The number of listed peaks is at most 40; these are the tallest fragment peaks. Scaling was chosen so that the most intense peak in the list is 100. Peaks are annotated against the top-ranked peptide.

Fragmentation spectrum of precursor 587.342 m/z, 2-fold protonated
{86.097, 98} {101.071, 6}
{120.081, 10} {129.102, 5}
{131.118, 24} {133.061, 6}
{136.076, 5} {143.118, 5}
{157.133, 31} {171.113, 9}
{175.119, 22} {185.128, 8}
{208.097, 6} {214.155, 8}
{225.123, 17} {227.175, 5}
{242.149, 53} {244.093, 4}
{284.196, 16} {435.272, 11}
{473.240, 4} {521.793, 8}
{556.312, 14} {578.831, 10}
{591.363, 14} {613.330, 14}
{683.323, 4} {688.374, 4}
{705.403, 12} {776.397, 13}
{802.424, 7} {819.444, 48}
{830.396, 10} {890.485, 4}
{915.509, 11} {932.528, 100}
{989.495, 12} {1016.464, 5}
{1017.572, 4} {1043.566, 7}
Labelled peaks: 175.119 -> y1+ +R; 435.272 -> y3+ +FI; 591.363 -> y5+ +GV; 705.403 -> y6+ +N; 819.444 -> y7+ +N; 932.528 -> y8+ +I; 242.149 -> b2+ +LQ; 688.374 -> y6-NH3+; 802.424 -> y7-NH3+; 915.509 -> y8-NH3+; 1043.566 -> y9-NH3+; 225.123 -> b2-NH3+; 214.155 -> a2+; 578.831 -> p-NH3++; 86.097 -> L/I immonium; 101.071 -> Q immonium; 120.081 -> F immonium
Candidate: LQINNGVFIR
Conf.: almost certain
Chemical formula: C53H88N16O14
Calculated mass: 1172.6666 Da
Matched intensity: 67%
Cleavages seen: 6 of 9
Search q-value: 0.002
Cleavage: one end was not made by the enzyme

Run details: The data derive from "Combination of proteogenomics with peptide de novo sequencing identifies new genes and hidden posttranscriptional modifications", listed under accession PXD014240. The sample was sourced from Sordaria macrospora. Experimental condition: strain: R19027 (wild type); genotype: wild type; genome: PRJNA391581; material: mycelium; time: 7 days; medium: BMM liquid medium; method: trypsin digestion, pH 8. Protein digestion was performed with trypsin.